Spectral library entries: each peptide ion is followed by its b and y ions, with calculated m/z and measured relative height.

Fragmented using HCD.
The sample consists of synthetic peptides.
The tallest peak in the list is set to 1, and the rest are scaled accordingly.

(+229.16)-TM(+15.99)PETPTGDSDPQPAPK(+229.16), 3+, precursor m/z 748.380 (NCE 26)
237.168  0.08 y2 2+
272.686  0.02 y3 2+
321.213  0.23 y4 2+
376.276  0.03 y1
385.242  0.02 y5 2+
433.768  0.30 y6 2+
473.328  0.54 y2
478.253  0.08 b2
491.282  0.02 y7 2+
544.366  0.06 y3
641.418  1.00 y4
704.349  0.08 b4
719.872  0.02 y12 2+
769.477  0.02 y5
805.396  0.29 b5
866.530  0.14 y6
1003.497  0.06 b7
1060.518  0.02 b8
1175.545  0.05 b9
1262.577  0.05 b10
1377.604  0.51 b11
1602.715  0.07 b13

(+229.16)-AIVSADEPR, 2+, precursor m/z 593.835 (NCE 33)
175.119  0.09 y1
272.172  1.00 y2
301.207  0.13 b1
401.214  0.26 y3
414.291  0.13 b2
513.360  0.10 b3
600.392  0.04 b4
671.429  0.02 b5
674.310  0.03 y6
773.379  0.03 y7
786.456  0.24 b6
886.463  0.03 y8
915.498  0.19 b7

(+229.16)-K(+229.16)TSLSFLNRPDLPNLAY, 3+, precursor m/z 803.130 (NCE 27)
182.081  0.40 y1
253.118  0.40 y2
388.258  0.05 b3 2+
444.800  0.20 b4 2+
488.316  0.20 b5 2+
561.850  0.20 b6 2+
577.298  0.25 y5
618.392  0.15 b7 2+
675.413  0.10 b8 2+
690.382  0.15 y6
753.464  0.25 b9 2+
859.504  0.75 b11 2+
916.046  0.85 b12 2+
1021.594  1.00 b14 2+
1078.136  0.60 b15 2+
1113.654  0.35 b16 2+
1172.606  0.05 y10

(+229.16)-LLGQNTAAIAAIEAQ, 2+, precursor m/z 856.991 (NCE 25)
147.076  0.50 y1
218.114  0.61 y2
343.254  0.06 b1
347.156  0.28 y3
460.240  0.22 y4
531.277  0.11 y5
602.314  0.11 y6
755.461  0.11 b5
856.509  0.83 b6
927.546  0.28 b7
998.583  1.00 b8
1111.667  0.78 b9
1182.704  0.56 b10
1253.741  0.67 b11
1366.826  0.44 b12
1495.868  0.22 b13